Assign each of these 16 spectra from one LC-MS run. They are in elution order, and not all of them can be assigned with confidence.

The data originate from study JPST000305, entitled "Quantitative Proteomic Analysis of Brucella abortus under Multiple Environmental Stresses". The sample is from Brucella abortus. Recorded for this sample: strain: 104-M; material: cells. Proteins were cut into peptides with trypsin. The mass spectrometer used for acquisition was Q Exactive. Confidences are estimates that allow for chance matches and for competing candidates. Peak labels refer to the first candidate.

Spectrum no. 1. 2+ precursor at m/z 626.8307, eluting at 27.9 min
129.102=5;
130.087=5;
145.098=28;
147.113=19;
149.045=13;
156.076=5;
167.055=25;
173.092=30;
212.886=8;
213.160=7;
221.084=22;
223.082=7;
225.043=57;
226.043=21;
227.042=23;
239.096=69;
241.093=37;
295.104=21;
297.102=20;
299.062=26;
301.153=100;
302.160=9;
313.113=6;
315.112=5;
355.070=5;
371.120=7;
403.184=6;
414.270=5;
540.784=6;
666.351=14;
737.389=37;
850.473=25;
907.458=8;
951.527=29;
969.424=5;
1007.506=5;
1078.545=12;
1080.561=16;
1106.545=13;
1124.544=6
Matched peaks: nothing assigned
Shortlist: unidentified

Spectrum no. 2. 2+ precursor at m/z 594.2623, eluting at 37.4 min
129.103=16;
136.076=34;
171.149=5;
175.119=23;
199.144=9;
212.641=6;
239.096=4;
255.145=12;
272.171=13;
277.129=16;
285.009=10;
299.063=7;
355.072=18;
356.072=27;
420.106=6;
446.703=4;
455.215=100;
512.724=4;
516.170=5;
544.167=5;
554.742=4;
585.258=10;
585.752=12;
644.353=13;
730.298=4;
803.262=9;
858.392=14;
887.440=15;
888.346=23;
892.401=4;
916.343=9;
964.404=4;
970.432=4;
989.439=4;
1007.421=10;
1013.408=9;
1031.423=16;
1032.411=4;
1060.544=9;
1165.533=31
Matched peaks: 175.119 = y(1)+, 272.171 = y(2)+, 644.353 = y(5)+, 455.215 = y(7)++, 512.724 = y(8)++, 544.167 = b(4)+, 803.262 = b(6)+, 916.343 = b(7)+, 1013.408 = b(8)+, 255.145 = y(2)-NH3+, 892.401 = y(7)-NH3+, 446.703 = y(7)-NH3++, 1007.421 = y(8)-NH3+, 516.170 = a(4)+, 888.346 = a(7)+, 585.258 = precursor-H2O++, 585.752 = precursor-NH3++, 136.076 = immonium Y
Shortlist: {"YDNEMQIPR and a sodium ion in place of a proton (+21.982 Da), position not fixed by the fragments": "90%"}
From protein: Large ribosomal subunit protein uL5 (rplE, Q57CS0)
Position in protein: 28-36

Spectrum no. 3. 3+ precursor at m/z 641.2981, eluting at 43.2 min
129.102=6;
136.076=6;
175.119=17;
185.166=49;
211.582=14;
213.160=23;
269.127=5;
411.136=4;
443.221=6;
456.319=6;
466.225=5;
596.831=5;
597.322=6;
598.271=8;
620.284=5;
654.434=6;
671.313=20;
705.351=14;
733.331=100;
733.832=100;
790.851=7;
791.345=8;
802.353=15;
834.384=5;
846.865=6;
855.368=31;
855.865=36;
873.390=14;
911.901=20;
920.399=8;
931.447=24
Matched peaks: 175.119 = y(1)+, 443.221 = y(3)+, 705.351 = y(5)+, 834.384 = y(6)+, 931.447 = y(7)+, 466.225 = y(7)++, 733.331 = y(12)++, 790.851 = y(13)++, 855.368 = y(14)++, 911.901 = y(15)++, 213.160 = b(2)+, 920.399 = b(8)+, 185.166 = a(2)+, 136.076 = immonium Y, 733.832 = y(12)++ iso1, 855.865 = y(14)++ iso1
Shortlist: {"VLEDPSQEAPEYVHMR plus a sodium ion in place of a proton (+21.982 Da), site not determined": "90%"}
From protein: Argininosuccinate synthase (argG, Q57FU2)
Position in protein: 196-211

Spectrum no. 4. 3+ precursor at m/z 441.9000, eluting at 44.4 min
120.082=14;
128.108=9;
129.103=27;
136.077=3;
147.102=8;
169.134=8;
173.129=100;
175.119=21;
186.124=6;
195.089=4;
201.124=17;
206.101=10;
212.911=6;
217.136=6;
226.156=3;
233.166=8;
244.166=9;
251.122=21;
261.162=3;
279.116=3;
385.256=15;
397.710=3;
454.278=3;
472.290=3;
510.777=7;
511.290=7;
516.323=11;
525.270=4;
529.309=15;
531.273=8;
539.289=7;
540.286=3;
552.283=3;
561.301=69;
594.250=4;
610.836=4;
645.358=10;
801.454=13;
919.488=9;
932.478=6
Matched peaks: 244.166 = y(2)+, 516.323 = y(5)+, 645.358 = y(6)+, 801.454 = y(8)+, 932.478 = y(9)+, 279.116 = b(2)+, 129.103 = y(1)-H2O+, 226.156 = y(2)-H2O+, 251.122 = a(2)+, 120.082 = immonium F
Shortlist: {"MFLMGVESGKPK": "90%"}
Monoisotopic mass: 1322.6727 Da
Intensity explained: 24%
Bonds covered: 6 of 11
From protein: Sugar transporter (BruAb2_0291, Q579F9)
Position in protein: 119-130

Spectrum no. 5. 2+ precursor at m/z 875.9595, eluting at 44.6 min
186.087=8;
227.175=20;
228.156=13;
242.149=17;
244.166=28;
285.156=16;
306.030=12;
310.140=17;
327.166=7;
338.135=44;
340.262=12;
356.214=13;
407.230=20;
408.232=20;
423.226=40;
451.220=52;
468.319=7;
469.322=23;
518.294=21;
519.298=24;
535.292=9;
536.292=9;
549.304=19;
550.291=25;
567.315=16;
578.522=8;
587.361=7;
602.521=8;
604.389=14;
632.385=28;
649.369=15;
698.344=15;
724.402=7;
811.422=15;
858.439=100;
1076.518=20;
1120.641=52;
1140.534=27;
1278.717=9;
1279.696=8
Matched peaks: 698.344 = y(6)+, 811.422 = y(7)+, 1120.641 = y(10)+, 1278.717 = y(12)+
Shortlist: {"SDTPAGTPLVLHGDELK with an M+1 precursor": "70%"}

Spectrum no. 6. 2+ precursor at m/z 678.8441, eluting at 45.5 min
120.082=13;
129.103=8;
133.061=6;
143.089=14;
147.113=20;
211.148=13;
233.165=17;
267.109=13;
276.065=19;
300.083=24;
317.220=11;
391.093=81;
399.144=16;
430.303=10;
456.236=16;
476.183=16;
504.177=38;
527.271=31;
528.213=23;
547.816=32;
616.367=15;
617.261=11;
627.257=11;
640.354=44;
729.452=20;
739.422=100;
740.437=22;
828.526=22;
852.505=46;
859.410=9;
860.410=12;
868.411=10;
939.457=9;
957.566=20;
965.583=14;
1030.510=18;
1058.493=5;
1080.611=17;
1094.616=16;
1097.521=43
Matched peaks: 456.236 = y(4)+, 527.271 = y(5)+, 640.354 = y(6)+, 739.422 = y(7)+, 852.505 = y(8)+, 965.583 = y(9)+, 1080.611 = y(10)+, 276.065 = b(2)+, 391.093 = b(3)+, 504.177 = b(4)+, 617.261 = b(5)+, 476.183 = a(4)+
Shortlist: {"DC(cam)DLIVIASHGR with an M+1 precursor": "99%"}
Monoisotopic mass: 1354.6663 Da
Intensity explained: 49%
Bonds covered: 7 of 11
From protein: Universal stress protein (BruAb1_1942, Q57AT6)
Position in protein: 111-122

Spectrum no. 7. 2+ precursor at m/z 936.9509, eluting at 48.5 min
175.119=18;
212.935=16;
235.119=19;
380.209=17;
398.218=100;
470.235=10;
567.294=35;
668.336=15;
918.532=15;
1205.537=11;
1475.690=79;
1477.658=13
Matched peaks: 470.235 = y(4)+, 567.294 = y(5)+, 668.336 = y(6)+, 1475.690 = y(13)+, 398.218 = b(3)+, 380.209 = b(3)-H2O+, 235.119 = internal HP
Shortlist: {"IFHPDFYGIDTPHADK": "90%"}
Monoisotopic mass: 1871.8842 Da
Intensity explained: 79%
Bonds covered: 4 of 15
From protein: Amidophosphoribosyltransferase (purF, Q57ES1)
Position in protein: 393-408

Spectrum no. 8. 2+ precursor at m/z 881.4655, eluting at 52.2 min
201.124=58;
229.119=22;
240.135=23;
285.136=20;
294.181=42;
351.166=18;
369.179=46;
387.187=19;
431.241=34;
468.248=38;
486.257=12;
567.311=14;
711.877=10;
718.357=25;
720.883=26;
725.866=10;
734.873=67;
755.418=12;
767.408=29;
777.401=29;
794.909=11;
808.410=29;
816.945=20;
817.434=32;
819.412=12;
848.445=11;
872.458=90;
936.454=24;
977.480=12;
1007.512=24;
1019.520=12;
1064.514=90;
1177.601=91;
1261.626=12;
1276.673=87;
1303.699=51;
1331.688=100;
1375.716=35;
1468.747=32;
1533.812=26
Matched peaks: 294.181 = y(2)+, 431.241 = y(3)+, 755.418 = y(7)+, 977.480 = y(9)+, 1064.514 = y(10)+, 1177.601 = y(11)+, 1276.673 = y(12)+, 1375.716 = y(13)+, 1533.812 = y(15)+, 767.408 = y(15)++, 816.945 = y(16)++, 229.119 = b(2)+, 387.187 = b(4)+, 486.257 = b(5)+, 936.454 = b(9)+, 1007.512 = b(10)+, 1331.688 = b(14)+, 1468.747 = b(15)+, 734.873 = b(15)++, 808.410 = b(16)++, 369.179 = b(4)-H2O+, 468.248 = b(5)-H2O+, 567.311 = b(6)-H2O+, 725.866 = b(15)-H2O++, 201.124 = a(2)+, 1303.699 = a(14)+, 872.458 = precursor-H2O++, 285.136 = internal HF
Shortlist: {"EVGTVVISEAPGGLHFK with a sodium ion in place of a proton (+21.982 Da); the site is not settled": "90%"}
From protein: Superoxide dismutase [Cu-Zn] (sodC, P15453)
Position in protein: 37-53

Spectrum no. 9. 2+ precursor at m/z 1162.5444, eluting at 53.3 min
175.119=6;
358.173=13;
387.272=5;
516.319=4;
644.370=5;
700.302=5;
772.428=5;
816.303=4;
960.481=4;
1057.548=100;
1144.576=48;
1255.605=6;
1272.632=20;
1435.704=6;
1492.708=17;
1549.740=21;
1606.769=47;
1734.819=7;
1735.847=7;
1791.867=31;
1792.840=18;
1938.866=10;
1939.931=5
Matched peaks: 175.119 = y(1)+, 387.272 = y(3)+, 516.319 = y(4)+, 644.370 = y(5)+, 772.428 = y(6)+, 960.481 = y(8)+, 1057.548 = y(9)+, 1144.576 = y(10)+, 1272.632 = y(11)+, 1435.704 = y(12)+, 1492.708 = y(13)+, 1549.740 = y(14)+, 1606.769 = y(15)+, 1734.819 = y(16)+, 1791.867 = y(17)+, 1255.605 = y(11)-NH3+, 700.302 = b(8)-H2O+
Shortlist: {"GN(deam)GGVFGQGGGYQSPGMQQELVR": "90%"}
Monoisotopic mass: 2323.0651 Da
Intensity explained: 86%
Bonds covered: 15 of 22
From protein: Cell division coordinator CpoB (cpoB, Q57BI7)
Position in protein: 112-134

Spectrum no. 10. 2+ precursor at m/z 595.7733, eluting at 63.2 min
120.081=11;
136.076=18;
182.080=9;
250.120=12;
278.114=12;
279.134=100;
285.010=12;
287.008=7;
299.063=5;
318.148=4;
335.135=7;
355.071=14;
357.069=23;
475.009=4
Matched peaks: 182.080 = y(1)+, 279.134 = y(2)+, 278.114 = b(2)+, 335.135 = b(3)+, 250.120 = a(2)+, 120.081 = immonium F, 136.076 = immonium Y
Shortlist: {"NYGLSFTEPY": "75%"}

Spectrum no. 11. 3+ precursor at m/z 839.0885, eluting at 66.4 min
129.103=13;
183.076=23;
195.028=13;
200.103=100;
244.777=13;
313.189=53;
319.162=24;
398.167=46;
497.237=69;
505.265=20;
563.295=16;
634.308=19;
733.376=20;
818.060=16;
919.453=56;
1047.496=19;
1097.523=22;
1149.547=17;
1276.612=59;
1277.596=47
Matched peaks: 319.162 = y(3)+, 505.265 = y(5)+, 634.308 = y(6)+, 733.376 = y(7)+, 919.453 = y(8)+, 1149.547 = y(10)+, 1277.596 = y(12)+, 200.103 = b(2)+, 313.189 = b(3)+, 129.103 = y(1)-H2O+, 183.076 = b(2)-NH3+
Shortlist: {"AQLVSNNAQGAALGATQ(deam)WVESVGDK": "45%", "AQLVSN(deam)NAQGAALGATQWVESVGDK": "20%", "AQLVSNN(deam)AQGAALGATQWVESVGDK": "20%", "AQLVSNNAQ(deam)GAALGATQWVESVGDK": "5%"}
From protein: RbsB-2, ribose ABC transporter, periplasmic D-ribose-binding protein (rbsB-2, Q578Y0)
Position in protein: 125-149

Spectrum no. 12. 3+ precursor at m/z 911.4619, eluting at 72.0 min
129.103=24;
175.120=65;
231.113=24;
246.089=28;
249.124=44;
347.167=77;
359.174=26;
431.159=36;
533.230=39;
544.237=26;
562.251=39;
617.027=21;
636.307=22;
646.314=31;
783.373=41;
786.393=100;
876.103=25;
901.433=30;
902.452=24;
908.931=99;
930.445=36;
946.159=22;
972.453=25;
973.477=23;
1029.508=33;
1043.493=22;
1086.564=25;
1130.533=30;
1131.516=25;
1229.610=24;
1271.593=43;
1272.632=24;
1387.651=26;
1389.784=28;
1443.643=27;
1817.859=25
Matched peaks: 175.120 = y(1)+, 347.167 = y(3)+, 533.230 = y(5)+, 646.314 = y(6)+, 783.373 = y(7)+, 930.445 = y(8)+, 1029.508 = y(9)+, 1271.593 = y(13)+, 636.307 = y(13)++, 1443.643 = y(15)+, 908.931 = y(18)++, 562.251 = b(5)+, 431.159 = b(4)-H2O+, 544.237 = b(5)-H2O+, 249.124 = a(2)+
Shortlist: {"EFGDIILKPLYGN(deam)GGAGVFHLADGDR": "90%"}
Monoisotopic mass: 2731.3606 Da
Intensity explained: 52%
Bonds covered: 11 of 25
From protein: Glutathione synthetase (gshB, Q57AD1)
Position in protein: 153-178

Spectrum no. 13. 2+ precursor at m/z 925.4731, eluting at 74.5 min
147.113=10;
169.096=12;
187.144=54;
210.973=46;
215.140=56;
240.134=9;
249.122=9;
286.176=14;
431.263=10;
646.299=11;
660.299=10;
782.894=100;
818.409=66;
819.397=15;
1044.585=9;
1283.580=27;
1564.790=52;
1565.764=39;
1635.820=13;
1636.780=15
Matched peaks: 147.113 = y(1)+, 431.263 = y(4)+, 1283.580 = y(12)+, 1564.790 = y(15)+, 782.894 = y(15)++, 1635.820 = y(16)+, 818.409 = y(16)++, 215.140 = b(2)+, 286.176 = b(3)+, 187.144 = a(2)+, 169.096 = internal AP, 240.134 = internal APA
Shortlist: {"TIAPALDEIAAEMAGQVK + a sodium ion in place of a proton (+21.982 Da) (site open)": "40%"}

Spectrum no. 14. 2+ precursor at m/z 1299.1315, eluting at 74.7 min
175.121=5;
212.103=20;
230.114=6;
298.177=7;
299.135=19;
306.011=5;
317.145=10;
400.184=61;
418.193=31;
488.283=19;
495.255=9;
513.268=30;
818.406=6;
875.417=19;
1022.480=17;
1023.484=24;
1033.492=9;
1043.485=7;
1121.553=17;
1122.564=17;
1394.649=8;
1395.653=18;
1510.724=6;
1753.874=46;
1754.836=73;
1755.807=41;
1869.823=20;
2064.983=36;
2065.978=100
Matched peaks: 175.121 = y(1)+, 488.283 = y(4)+, 818.406 = y(8)+, 875.417 = y(9)+, 1022.480 = y(10)+, 1121.553 = y(11)+, 1394.649 = y(13)+, 2064.983 = y(19)+, 317.145 = b(3)+, 418.193 = b(4)+, 299.135 = b(3)-H2O+, 400.184 = b(4)-H2O+, 513.268 = b(5)-H2O+, 212.103 = internal QT-H2O, 230.114 = internal QT, 1023.484 = y(10)+ iso1, 1122.564 = y(11)+ iso1, 1395.653 = y(13)+ iso1, 2065.978 = y(19)+ iso1
Shortlist: {"TSQTIPVDPFDC(cam)IVFGGTGDLAER with an M+2 precursor": "90%"}
Monoisotopic mass: 2594.2323 Da
Intensity explained: 68%
Bonds covered: 10 of 23
From protein: Glucose-6-phosphate 1-dehydrogenase (zwf, Q578Q7)
Position in protein: 2-25

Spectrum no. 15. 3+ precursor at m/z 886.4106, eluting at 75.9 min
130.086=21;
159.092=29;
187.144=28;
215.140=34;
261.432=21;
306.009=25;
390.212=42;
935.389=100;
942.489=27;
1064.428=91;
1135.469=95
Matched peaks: 390.212 = y(3)+, 935.389 = y(7)+, 1064.428 = y(8)+, 1135.469 = y(9)+, 130.086 = y(1)-NH3+, 942.489 = b(9)-H2O+, 187.144 = internal TI-CO, 215.140 = internal TI, 159.092 = immonium W
Shortlist: {"LASDYPIVTIEDGM(ox)AEDDWEGWK with an M+1 precursor": "60%"}

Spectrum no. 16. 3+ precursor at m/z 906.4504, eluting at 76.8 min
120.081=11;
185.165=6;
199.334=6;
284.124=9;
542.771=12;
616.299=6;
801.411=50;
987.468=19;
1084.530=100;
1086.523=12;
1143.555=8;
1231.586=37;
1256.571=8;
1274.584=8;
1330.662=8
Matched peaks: 801.411 = y(7)+, 987.468 = y(9)+, 1084.530 = y(10)+, 542.771 = y(10)++, 1231.586 = y(11)+, 616.299 = y(11)++, 1330.662 = y(12)+, 1143.555 = b(10)+, 1274.584 = b(11)+, 1256.571 = b(11)-H2O+, 185.165 = a(2)+, 284.124 = internal PGE, 120.081 = immonium F
Shortlist: {"IVSYPNPDWAMLVFPGEPEEVATR": "90%"}
Monoisotopic mass: 2716.3207 Da
Intensity explained: 94%
Bonds covered: 7 of 23
From protein: PepS, aminopeptidase (pepS, Q57AB6)
Position in protein: 151-174